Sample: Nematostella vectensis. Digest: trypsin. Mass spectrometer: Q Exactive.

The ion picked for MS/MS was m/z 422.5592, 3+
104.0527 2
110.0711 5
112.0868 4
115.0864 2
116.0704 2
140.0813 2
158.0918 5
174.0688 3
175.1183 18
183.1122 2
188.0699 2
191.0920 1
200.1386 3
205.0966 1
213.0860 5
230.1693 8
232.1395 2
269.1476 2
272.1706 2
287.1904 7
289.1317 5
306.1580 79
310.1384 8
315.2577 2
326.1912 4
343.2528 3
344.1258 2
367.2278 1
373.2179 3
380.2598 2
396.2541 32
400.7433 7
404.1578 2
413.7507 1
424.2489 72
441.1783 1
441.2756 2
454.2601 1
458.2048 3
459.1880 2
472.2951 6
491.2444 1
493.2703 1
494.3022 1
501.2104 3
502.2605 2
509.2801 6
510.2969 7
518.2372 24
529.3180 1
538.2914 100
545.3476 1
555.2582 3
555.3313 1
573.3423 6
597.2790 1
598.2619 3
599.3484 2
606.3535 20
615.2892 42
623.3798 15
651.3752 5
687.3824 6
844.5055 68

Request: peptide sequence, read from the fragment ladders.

The precursor at m/z 422.5592, charge 3+, has a neutral mass of 1264.656 Da.

Series: y; read from: C-terminus; start: water plus a proton (19.018):
y1 175.1183: +156.1005 = R
y2 306.1580: +131.0397 = M
y4 518.2372: +212.0792 = perhaps D + P (order unknown)
y5 615.2892: +97.0520 = P
End of the y ladder to MH+: 650.37 = an open gap

b series | from N-terminus | start H+ (1.007):
b1 287.1904: +286.1831 = G with the terminal +229.16
b2 424.2489: +137.0585 = H
b3 538.2914: +114.0425 = N
b4 651.3752: +113.0838 = L/I

From these steps alone: (tmt)-GHNLP{212.0792}MR. L stands for leucine or isoleucine, which have the same mass.

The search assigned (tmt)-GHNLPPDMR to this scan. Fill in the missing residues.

- PD: calculated 212.080, observed 212.0792
Total: 1264.655 Da calculated, 1264.656 Da from the precursor.

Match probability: 99%
Identified fragments:
175.1183 → y1
306.1580 → y2
518.2372 → y4
615.2892 → y5
287.1904 → b1
424.2489 → b2
538.2914 → b3
651.3752 → b4
326.1912 → b4 2+
158.0918 → y1-NH3
289.1317 → y2-NH3
404.1578 → y3-NH3
501.2104 → y4-NH3
597.2790 → y5-H2O
598.2619 → y5-NH3
396.2541 → a2
510.2969 → a3
623.3798 → a4
213.0860 → internal PD
310.1384 → internal PPD
344.1258 → internal PDM
441.1783 → internal PPDM
104.0527 → imm(M)
110.0711 → imm(H)
112.0868 → imm(R-NH3)
230.1693 → cleaved tag